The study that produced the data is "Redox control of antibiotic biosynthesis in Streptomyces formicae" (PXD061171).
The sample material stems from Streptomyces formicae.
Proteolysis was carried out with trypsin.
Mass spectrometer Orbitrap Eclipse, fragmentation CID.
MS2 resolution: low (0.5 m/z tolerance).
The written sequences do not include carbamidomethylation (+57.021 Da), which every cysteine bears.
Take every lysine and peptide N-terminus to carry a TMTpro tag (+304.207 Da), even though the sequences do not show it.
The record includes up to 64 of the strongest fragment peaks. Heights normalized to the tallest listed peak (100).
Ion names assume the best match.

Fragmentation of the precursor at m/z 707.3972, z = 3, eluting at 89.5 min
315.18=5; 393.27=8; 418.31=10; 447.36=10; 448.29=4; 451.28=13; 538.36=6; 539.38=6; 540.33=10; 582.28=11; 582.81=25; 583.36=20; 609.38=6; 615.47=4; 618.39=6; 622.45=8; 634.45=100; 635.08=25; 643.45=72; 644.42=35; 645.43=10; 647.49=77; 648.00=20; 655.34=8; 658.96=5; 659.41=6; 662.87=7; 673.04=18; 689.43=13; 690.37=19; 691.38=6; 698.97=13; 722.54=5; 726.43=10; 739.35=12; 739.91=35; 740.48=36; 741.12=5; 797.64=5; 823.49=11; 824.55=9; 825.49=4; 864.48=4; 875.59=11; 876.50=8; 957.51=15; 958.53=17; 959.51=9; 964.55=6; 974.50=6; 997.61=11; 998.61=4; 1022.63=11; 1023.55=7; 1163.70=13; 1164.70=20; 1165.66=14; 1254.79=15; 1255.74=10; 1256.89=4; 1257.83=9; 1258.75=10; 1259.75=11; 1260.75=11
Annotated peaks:
538.36  y4
609.38  y5 +A
823.49  y7 +TL
1163.70  y10 +PGW
582.28  y10++
739.35  y13++ +PGC
447.36  b2 +AA
643.45  b4 +PV
740.48  b5 +P
797.64  b6 +G
957.51  b7 +C
964.55  b16-H2O++
615.47  a4
448.29  b2 iso1
644.42  b4 iso1
What it could be:
1. AAPVPGCPGWTLAHLLR [almost certain, 99%]
Formula: C91[13C]7H155N25[15N]2O23S; Calculated monoisotopic mass: 2119.1685 Da; Precursor error: +0.6 ppm; Bonds covered: 8 of 16; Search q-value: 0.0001; Source protein: Mycothiol-dependent maleylpyruvate isomerase metal-binding domain-containing protein (KY5_7816, A0A291QMW9); Residues: 81-97; Species: Streptomyces formicae; Observed mass: 2119.170 Da; Stretches of unproven order: A1-A2, P3-V4, P8-W10, T11-L12, H14-R17